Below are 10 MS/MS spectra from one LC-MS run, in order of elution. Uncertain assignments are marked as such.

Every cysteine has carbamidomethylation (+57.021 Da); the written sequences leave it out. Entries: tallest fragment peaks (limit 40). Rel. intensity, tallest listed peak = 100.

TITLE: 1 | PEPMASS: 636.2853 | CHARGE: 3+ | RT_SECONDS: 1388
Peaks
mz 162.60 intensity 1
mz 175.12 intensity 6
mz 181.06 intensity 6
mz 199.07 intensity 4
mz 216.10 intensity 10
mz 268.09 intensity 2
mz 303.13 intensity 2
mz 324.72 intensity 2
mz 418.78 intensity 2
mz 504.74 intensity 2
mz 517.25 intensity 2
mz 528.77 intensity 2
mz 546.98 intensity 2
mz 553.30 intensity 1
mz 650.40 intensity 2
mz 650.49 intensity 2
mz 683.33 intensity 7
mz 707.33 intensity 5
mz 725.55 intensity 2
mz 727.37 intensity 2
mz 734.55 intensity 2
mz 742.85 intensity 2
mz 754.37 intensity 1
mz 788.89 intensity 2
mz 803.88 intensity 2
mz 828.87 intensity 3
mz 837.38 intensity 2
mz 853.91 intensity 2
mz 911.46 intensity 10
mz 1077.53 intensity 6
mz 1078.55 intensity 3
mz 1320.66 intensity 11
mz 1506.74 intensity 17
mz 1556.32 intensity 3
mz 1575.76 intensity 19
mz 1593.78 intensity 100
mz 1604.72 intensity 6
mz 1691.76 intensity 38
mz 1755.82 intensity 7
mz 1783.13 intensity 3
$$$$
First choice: SQSWSRPS[+79.9663]PSSSSYKR (0.90); SQSWS[+79.9663]RPSPSSSSYKR (0.05)
Fragment ions for the leading candidate: 1593.78 (y14-H3PO4), 1691.76 (y14), 1506.74 (y13-H3PO4), 1320.66 (y12-H3PO4), 911.46 (y8), 216.10 (b2), 175.12 (y1), 1604.72 (y13), 1077.53 (y10-H3PO4), 199.07 (b2-NH3), 727.37 (y6), 837.38 (y14-H2O++), 303.13 (b3), 517.25 (internal-SWSR)

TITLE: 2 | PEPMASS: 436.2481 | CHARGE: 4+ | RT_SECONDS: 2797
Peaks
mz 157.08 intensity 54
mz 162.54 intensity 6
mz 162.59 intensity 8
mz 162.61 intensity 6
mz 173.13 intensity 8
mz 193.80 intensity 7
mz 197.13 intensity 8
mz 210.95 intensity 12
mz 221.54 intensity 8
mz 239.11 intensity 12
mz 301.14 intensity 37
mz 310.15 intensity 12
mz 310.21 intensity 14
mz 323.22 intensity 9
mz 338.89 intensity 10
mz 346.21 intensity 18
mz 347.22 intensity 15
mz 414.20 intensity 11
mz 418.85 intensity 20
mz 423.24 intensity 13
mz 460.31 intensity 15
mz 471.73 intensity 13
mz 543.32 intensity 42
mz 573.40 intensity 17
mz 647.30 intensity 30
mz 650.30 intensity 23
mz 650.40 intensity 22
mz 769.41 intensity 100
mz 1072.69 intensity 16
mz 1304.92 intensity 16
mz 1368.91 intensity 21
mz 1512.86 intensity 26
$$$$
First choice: DKNEKTEPVQLLTVK (0.90)
Fragment ions: 573.40 (y5), 347.22 (y3), 460.31 (y4), 471.73 (b8++), 414.20 (b7-H2O++)

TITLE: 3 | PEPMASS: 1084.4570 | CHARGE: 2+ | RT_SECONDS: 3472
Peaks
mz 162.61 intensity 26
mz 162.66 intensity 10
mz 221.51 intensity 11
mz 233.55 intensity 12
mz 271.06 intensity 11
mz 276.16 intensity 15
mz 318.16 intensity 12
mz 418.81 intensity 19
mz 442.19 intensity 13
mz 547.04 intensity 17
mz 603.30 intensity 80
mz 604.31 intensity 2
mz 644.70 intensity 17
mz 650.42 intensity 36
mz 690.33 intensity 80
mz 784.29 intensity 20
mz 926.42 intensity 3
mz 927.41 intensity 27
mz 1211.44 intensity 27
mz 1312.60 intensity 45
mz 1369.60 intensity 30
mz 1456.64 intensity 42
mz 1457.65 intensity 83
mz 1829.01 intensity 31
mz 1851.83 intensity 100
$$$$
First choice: FAS[+79.9663]PTQSGPTSSSYSPTEEK (0.85); FASPT[+79.9663]QSGPTSSSYSPTEEK (0.05)
Fragment ions for the leading candidate: 1851.83 (y18-H3PO4), 690.33 (y6), 603.30 (y5), 1312.60 (y12), 1456.64 (y14), 1369.60 (y13), 1211.44 (b12-NH3), 276.16 (y2), 926.42 (y18-H3PO4++)

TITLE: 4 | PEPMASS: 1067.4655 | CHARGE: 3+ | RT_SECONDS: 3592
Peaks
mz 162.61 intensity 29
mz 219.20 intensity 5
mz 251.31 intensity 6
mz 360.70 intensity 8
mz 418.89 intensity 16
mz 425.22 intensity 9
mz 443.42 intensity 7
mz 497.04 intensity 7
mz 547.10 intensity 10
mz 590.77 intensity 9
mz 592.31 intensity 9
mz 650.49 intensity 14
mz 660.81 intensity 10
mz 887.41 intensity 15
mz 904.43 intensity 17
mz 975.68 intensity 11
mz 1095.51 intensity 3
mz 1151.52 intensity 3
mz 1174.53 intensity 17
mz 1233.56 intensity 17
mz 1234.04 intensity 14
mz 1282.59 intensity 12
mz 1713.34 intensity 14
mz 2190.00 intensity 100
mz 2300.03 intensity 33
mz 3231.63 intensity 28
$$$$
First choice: DGSS[+79.9663]PIVM[+15.9949]QPSSATETTQLTADSHHTSYR (0.45); DGS[+79.9663]SPIVM[+15.9949]QPSSATETTQLTADSHHTSYR (0.10); another sequence or form (0.45)
Fragment ions for the leading candidate: 2190.00 (y20), 2300.03 (y21-H2O), 1174.53 (y10), 887.41 (y7), 1282.59 (y23++), 425.22 (y3), 1095.51 (y20++)

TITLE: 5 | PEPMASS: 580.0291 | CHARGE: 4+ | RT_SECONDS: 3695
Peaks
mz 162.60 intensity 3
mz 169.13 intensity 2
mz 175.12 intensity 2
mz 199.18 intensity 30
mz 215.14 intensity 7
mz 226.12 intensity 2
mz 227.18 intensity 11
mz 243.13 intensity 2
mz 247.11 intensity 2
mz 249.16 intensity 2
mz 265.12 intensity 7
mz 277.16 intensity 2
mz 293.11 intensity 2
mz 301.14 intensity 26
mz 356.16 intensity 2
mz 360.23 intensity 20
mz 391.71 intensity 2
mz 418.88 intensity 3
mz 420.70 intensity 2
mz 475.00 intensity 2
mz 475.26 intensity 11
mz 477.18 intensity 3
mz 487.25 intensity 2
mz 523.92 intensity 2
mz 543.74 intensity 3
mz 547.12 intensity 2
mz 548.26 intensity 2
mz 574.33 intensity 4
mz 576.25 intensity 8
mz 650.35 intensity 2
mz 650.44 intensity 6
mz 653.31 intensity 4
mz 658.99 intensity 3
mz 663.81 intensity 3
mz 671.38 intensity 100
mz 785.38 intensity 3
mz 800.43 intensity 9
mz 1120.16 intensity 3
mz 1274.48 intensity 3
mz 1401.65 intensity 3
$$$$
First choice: LLEYLDKTSSS[+79.9663]EAEPVDKGR (0.25); LLEYLDKTSS[+79.9663]SEAEPVDKGR (0.20); LLEYLDKTS[+79.9663]SSEAEPVDKGR (0.20); LLEY[+79.9663]LDKTSSSEAEPVDKGR (0.10); another sequence or form (0.25)
Fragment ions for the leading candidate: 671.38 (y6), 199.18 (a2), 360.23 (y3), 475.26 (y4), 227.18 (b2), 800.43 (y7), 265.12 (internal-EY-CO), 215.14 (internal-LE-CO), 574.33 (y5), 277.16 (internal-YL), 249.16 (internal-YL-CO), 391.71 (y7-H2O++), 293.11 (internal-EY), 175.12 (y1), 243.13 (internal-LE)

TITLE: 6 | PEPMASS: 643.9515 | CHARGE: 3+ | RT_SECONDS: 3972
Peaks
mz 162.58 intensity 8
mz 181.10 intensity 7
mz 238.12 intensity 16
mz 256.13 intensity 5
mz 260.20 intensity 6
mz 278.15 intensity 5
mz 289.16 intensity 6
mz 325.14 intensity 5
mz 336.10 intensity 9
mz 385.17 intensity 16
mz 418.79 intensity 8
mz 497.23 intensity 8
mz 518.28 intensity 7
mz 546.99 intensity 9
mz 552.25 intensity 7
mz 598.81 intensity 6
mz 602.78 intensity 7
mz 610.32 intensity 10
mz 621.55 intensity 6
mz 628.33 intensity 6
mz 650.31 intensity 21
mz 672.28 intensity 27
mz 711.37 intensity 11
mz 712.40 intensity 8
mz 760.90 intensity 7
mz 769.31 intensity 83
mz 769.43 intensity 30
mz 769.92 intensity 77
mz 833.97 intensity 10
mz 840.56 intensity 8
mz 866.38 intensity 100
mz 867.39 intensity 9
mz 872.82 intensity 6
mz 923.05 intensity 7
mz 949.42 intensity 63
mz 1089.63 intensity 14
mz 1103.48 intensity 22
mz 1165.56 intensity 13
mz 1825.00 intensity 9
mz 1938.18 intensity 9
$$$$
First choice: TPGSTAITPGT[+79.9663]PPSYSCR (0.90)
Fragment ions: 866.38 (y7), 949.42 (y8-H3PO4), 672.28 (y5), 1103.48 (y10-H3PO4), 238.12 (b3-H2O), 385.17 (y6++), 711.37 (b8-H2O), 610.32 (b7-H2O), 336.10 (internal-PGT[+79.9663]), 497.23 (b6-H2O), 552.25 (y10-H3PO4++), 602.78 (y11-H3PO4++), 181.10 (b2-H2O), 628.33 (b7), 256.13 (b3), 325.14 (b4-H2O)

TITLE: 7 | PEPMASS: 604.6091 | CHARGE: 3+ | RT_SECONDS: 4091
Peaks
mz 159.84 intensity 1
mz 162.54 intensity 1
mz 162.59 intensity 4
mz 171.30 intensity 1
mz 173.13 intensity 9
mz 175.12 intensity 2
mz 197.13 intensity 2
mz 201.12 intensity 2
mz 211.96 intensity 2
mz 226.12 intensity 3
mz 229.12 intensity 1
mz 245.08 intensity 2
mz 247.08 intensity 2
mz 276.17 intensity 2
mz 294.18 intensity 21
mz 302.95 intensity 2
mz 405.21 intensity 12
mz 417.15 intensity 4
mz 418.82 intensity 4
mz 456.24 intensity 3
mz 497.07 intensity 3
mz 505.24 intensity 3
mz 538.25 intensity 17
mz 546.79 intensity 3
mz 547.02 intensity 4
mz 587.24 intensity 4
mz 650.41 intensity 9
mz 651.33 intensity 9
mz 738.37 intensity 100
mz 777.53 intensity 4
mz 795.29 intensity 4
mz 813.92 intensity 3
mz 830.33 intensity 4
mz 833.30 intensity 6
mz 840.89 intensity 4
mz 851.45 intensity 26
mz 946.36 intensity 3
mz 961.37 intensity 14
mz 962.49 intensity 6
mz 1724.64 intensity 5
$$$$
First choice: MDKNNDDQISLDEFK (0.99)
Fragment ions: 738.37 (y6), 851.45 (y7), 294.18 (y2), 538.25 (y4), 961.37 (b8), 405.21 (y3-H2O), 651.33 (y5), 173.13 (internal-IS-CO), 962.49 (y8-NH3), 833.30 (b7), 417.15 (b7++), 840.89 (y14++), 201.12 (internal-IS), 276.17 (y2-H2O), 245.08 (internal-DE), 247.08 (b2), 229.12 (internal-LD)

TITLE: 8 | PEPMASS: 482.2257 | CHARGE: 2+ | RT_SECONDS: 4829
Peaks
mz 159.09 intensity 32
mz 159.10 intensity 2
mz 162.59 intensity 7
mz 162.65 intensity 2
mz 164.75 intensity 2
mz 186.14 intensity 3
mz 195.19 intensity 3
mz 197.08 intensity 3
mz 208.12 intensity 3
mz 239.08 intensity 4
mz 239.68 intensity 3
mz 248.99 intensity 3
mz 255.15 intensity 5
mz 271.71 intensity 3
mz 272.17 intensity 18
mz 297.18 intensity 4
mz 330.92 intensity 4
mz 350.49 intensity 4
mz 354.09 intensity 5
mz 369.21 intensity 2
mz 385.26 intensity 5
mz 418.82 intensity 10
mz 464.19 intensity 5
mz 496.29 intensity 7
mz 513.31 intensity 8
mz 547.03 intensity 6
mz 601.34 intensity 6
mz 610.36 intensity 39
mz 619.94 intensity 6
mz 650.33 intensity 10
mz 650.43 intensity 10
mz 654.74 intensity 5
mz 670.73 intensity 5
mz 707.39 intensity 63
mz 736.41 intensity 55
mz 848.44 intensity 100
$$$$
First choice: WS[+79.9663]PQIPR (0.99)
Fragment ions: 610.36 (y5), 159.09 (imm W), 272.17 (y2), 513.31 (y4), 496.29 (y4-NH3), 385.26 (y3), 255.15 (y2-NH3), 354.09 (b2), 297.18 (y5-NH3++)

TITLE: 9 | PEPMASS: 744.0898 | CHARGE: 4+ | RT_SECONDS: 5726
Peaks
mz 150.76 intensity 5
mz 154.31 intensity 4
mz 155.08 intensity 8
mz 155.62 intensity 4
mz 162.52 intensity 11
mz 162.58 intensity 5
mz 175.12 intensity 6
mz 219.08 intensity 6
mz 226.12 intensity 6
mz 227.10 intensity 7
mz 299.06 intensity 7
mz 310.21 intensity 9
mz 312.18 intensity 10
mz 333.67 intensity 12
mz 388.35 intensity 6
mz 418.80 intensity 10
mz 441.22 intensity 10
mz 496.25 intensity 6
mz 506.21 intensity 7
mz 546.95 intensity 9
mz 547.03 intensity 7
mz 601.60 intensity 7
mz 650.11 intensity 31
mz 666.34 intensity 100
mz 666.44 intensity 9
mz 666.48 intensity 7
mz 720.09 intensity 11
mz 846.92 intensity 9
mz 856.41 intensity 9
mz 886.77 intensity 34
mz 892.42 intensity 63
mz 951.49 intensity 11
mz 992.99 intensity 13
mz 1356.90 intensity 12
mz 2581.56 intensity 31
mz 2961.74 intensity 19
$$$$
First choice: M[+15.9949]AS[+79.9663]CDLLSHTVGRPEALFPEPQEHR (0.40); M[+15.9949]ASCDLLS[+79.9663]HTVGRPEALFPEPQEHR (0.30); M[+15.9949]ASCDLLSHT[+79.9663]VGRPEALFPEPQEHR (0.15)
Fragment ions for the leading candidate: 666.34 (y5), 892.42 (y7), 333.67 (y5++), 312.18 (y2), 441.22 (y3), 155.08 (b2-CH4SO), 219.08 (b2), 175.12 (y1)

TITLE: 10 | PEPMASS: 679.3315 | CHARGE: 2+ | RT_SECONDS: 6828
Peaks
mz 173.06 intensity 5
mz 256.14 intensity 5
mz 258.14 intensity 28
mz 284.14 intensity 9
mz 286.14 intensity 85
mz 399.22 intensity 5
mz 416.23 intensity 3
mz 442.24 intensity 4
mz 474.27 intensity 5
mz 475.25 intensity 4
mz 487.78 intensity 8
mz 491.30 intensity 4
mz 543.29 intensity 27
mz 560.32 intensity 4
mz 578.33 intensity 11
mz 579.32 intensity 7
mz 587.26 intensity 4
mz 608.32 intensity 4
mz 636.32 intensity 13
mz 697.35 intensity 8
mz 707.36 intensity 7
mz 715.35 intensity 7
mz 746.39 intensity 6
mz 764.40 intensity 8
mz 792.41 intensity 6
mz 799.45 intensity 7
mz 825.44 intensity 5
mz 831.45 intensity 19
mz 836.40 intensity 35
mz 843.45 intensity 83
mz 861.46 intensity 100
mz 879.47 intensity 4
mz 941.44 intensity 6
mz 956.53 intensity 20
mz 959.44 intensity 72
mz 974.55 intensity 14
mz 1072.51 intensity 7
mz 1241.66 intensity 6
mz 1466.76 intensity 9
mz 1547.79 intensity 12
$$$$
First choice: DGILPWSS[+79.9663]FKK (0.85); DGILPWS[+79.9663]SFKK (0.15)
Fragment ions for the leading candidate: 861.46 (y7-H3PO4), 286.14 (b3), 959.44 (y7), 258.14 (a3), 974.55 (y8-H3PO4), 578.33 (y5-H3PO4), 284.14 (internal-PW), 764.40 (y6-H3PO4), 487.78 (y8-H3PO4++), 1072.51 (y8), 941.44 (y7-H2O), 256.14 (internal-PW-CO), 399.22 (b4), 173.06 (b2), 491.30 (y4-H3PO4)

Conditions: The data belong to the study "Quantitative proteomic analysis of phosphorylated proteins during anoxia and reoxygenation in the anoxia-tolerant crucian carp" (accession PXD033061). The sample material stems from Carassius carassius. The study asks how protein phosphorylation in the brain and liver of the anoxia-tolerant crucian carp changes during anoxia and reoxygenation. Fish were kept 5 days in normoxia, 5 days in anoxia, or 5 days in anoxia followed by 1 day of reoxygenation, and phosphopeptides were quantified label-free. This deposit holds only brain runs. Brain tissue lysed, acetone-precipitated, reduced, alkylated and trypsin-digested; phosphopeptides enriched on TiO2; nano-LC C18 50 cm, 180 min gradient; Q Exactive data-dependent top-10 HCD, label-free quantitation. Sample details: material: brain; extract: phosphopeptides (TiO2 enrichment). The protein sample was treated with trypsin for digestion. The instrument was Q Exactive.